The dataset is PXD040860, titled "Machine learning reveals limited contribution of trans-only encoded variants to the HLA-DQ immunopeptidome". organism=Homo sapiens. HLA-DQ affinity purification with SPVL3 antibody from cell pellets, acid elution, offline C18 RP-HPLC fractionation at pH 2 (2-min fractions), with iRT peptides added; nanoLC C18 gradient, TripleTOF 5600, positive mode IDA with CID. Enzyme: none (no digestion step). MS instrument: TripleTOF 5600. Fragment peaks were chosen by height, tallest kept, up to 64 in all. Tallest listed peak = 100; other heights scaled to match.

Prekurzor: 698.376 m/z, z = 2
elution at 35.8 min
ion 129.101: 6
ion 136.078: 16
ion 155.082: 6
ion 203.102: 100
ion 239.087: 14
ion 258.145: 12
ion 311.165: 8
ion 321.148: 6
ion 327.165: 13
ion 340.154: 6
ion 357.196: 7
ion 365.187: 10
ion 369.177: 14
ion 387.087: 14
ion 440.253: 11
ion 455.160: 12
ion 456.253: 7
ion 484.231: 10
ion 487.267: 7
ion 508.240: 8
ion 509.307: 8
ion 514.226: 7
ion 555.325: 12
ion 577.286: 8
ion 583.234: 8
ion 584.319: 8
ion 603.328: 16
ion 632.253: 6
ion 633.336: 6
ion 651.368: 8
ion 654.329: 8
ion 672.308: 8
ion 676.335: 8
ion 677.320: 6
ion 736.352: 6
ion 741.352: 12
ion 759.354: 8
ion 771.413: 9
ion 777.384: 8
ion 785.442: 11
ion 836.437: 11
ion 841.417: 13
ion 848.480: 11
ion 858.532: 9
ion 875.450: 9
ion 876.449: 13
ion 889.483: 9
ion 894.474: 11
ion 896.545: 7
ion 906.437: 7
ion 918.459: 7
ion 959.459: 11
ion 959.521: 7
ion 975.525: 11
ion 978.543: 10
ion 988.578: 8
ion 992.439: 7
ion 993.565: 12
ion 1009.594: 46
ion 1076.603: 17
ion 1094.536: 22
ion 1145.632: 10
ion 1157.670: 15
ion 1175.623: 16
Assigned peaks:
203.102  y(2)
1094.536  b(11)
1175.623  b(12)-H2O
603.328  b(6)-H2O
136.078  immonium Y
876.449  b(9)-H2O
258.145  b(3)
975.525  y(10)
894.474  b(9)
777.384  b(8)-H2O
508.240  b(5)
Best hit: SGLYSLSSVVTVPS - 90%
Modifications: none
Formula: C62H102N14O22
Calculated mass: 1394.7293 Da
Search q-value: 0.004
Order not fixed by the main ion series: S1-L3, L6-V9, V10-T11, P13-S14